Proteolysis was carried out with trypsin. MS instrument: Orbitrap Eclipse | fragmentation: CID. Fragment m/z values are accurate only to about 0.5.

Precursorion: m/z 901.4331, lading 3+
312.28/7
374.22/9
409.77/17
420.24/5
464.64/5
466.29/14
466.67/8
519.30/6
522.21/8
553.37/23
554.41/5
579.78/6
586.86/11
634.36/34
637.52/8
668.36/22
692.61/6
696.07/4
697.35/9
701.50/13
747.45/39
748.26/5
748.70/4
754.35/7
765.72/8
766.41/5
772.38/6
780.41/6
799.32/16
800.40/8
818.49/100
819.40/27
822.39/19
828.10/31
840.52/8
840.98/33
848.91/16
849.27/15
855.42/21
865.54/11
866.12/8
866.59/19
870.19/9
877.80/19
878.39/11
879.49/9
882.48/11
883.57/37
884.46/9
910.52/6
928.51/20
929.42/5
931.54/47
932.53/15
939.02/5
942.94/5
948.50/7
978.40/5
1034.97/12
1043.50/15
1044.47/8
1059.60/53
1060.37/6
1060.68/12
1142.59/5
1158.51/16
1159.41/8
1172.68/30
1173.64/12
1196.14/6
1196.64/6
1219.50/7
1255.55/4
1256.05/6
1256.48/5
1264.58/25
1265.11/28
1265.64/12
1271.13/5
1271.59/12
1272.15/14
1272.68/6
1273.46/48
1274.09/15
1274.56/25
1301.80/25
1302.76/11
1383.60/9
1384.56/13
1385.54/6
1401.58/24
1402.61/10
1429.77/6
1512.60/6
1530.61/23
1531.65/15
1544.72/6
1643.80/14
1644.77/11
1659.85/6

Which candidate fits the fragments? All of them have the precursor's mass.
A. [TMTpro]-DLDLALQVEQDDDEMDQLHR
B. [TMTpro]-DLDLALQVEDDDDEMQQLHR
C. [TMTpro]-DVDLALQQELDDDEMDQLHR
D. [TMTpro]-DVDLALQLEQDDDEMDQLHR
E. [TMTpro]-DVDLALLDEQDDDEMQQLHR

Candidate D, [TMTpro]-DVDLALQLEQDDDEMDQLHR. How many b and y ions does each candidate match? 24 for A, 12 for B, 28 for C, 34 for D and 16 for E.

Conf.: firm, 99%
Explained peaks: {"y2": 312.28, "y4": 553.37, "y5": 668.36, "y6": 799.32, "y7": 928.51, "y7^2": 464.64, "y8": 1043.50, "y8^2": 522.21, "y9": 1158.51, "y9^2": 579.78, "y10": 1273.46, "y10^2": 637.52, "y11": 1401.58, "y11^2": 701.50, "y12": 1530.61, "y12^2": 765.72, "y13": 1643.80, "y13^2": 822.39, "y15^2": 942.94, "y16^2": 978.40, "y17^2": 1034.97, "b1": 420.24, "b2": 519.30, "b3": 634.36, "b4": 747.45, "b5": 818.49, "b6": 931.54, "b7": 1059.60, "b8": 1172.68, "b9": 1301.80, "b10": 1429.77, "b11": 1544.72, "b12": 1659.85, "b18^2": 1196.14, "b19^2": 1264.58, "y7-H2O": 910.52, "y10-NH3": 1256.48, "y11-H2O": 1383.60, "y11-NH3": 1384.56, "y12-H2O": 1512.60, "y4 iso1": 554.41, "b4 iso1": 748.26, "b5 iso1": 819.40, "y7 iso1": 929.42, "b6 iso1": 932.53, "y8 iso1": 1044.47, "y9 iso1": 1159.41, "b8 iso1": 1173.64, "b9 iso1": 1302.76, "y11-NH3 iso1": 1385.54, "y11 iso1": 1402.61, "y12 iso1": 1531.65, "y13 iso1": 1644.77}